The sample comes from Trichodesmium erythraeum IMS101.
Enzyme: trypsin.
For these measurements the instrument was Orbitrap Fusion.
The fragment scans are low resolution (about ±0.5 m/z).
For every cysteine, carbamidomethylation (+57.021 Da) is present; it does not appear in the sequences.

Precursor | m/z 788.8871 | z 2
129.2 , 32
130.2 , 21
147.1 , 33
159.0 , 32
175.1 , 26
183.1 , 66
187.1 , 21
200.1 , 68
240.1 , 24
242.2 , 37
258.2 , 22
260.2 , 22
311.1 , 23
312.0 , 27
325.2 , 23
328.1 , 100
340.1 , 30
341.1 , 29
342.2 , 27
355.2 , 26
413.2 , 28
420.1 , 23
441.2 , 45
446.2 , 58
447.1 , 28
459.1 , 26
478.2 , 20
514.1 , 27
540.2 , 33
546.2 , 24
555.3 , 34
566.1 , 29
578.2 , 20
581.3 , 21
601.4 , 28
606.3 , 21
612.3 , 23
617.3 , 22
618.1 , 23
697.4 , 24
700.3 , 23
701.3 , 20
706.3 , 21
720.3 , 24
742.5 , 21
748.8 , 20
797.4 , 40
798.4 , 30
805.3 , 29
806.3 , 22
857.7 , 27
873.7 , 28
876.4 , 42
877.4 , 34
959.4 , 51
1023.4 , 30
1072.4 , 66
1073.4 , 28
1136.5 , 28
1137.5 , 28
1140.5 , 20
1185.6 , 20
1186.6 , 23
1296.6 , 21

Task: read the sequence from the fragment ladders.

The neutral mass of the precursor (m/z 788.8871, 2+) is 1575.760 Da.

y series, C-terminal end first, starting from the mass of water plus a proton (19.018):
y1 147.1: +128.1 = K/Q
y2 260.2: +113.1 = L/I
y3 446.2: +186.0 = W
y? 805.3: +359.1 = an unresolved gap
y? 876.4: +71.1 = A
y? 1023.4: +147.0 = tentatively F, or M(+15.99)
y? 1136.5: +113.1 = L/I
Intact peptide (MH+) less the final y ion: 440.3 = an unresolved gap

b-ion ladder, read starting at the N-terminus, from a single proton (1.007):
b2 200.1: +199.1 = a gap that fits A + K/Q (order open)
b3 328.1: +128.0 = K/Q
b4 441.2: +113.1 = L/I

What the steps support is <199.1>(K/Q)LL<147.0>A<359.1>WL(K/Q); they leave the rest open. Each L may be isoleucine.

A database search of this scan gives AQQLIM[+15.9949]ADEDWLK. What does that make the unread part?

AQ accounts for the 199.1 gap (calc. 199.096).
M[+15.9949] accounts for the 147.0 gap (calc. 147.035).
DED accounts for the 359.1 gap (calc. 359.096).
The peptide's calculated mass is 1575.760 Da.

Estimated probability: 99%
Marked peaks:
* 147.1 = y1
* 159.0 = immonium W
* 183.1 = b2-NH3
* 200.1 = b2
* 242.2 = y2-H2O
* 260.2 = y2
* 311.1 = b3-NH3
* 328.1 = b3
* 413.2 = a4
* 441.2 = b4
* 446.2 = y3
* 805.3 = y6
* 876.4 = y7
* 1023.4 = y8
* 1136.5 = y9